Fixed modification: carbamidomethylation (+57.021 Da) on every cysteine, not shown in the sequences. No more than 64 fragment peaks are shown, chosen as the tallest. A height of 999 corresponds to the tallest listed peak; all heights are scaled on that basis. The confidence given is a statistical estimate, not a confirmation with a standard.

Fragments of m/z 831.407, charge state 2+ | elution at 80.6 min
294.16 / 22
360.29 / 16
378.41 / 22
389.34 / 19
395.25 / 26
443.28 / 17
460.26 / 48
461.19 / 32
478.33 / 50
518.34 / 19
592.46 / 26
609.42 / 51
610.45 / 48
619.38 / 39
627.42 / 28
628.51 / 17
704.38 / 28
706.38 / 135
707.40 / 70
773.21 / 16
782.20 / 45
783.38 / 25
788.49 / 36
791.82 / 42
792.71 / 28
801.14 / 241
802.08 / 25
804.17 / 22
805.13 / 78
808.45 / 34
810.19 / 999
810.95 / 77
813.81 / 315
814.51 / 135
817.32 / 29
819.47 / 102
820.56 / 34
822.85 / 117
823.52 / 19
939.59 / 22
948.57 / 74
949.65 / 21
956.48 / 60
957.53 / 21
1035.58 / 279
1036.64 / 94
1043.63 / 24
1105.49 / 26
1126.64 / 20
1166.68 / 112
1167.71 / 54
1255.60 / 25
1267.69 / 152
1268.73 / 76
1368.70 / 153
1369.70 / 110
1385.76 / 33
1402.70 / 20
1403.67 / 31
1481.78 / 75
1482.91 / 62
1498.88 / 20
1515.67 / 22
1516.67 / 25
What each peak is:
* 389.34 = y3+ +EIK
* 518.34 = y4+ +E
* 619.38 = y5+ +T
* 706.38 = y6+ +S
* 819.47 = y7+ +L
* 948.57 = y8+ +E
* 1035.58 = y9+ +S
* 1166.68 = y10+ +M
* 1267.69 = y11+ +T
* 1368.70 = y12+ +T
* 1481.78 = y13+ +L
* 294.16 = b2+ +[+43.0058]-HL
* 395.25 = b3+ +T
* 627.42 = b5+ +TM
* 956.48 = b8+ +SEL
* 1043.63 = b9+ +S
* 1402.70 = b12+ +TEE
* 1515.67 = b13+ +I
* 478.33 = b4-H2O+
* 609.42 = b5-H2O+
* 1126.64 = b10-H2O+
* 1255.60 = b11-H2O+
* 707.40 = y6+ M+1
* 820.56 = y7+ M+1
* 949.65 = y8+ M+1
* 957.53 = b8+ M+1
* 1036.64 = y9+ M+1
* 1167.71 = y10+ M+1
* 1268.73 = y11+ M+1
* 1369.70 = y12+ M+1
* 1482.91 = y13+ M+1
* 1516.67 = b13+ M+1
Best match: [+43.0058]-HLTTMSELSTEEIK, 0.85 or none of these, 0.15
Elemental formula: C69H116N18O27S
Calculated mass: 1660.7978 Da
Share of listed intensity explained: 44%
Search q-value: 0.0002
Protein's organism: Bacillus subtilis
Measured neutral mass: 1660.799 Da

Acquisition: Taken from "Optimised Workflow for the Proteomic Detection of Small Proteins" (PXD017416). Sample species: Bacillus subtilis subsp. subtilis str. 168. Conditions of this sample: strain: 168 trp+; material: cells; extract: Lys-C digest; method: LTQ Orbitrap Elite, CID. Fragmentation method: CID. The fragment scans are low resolution (about ±0.5 m/z).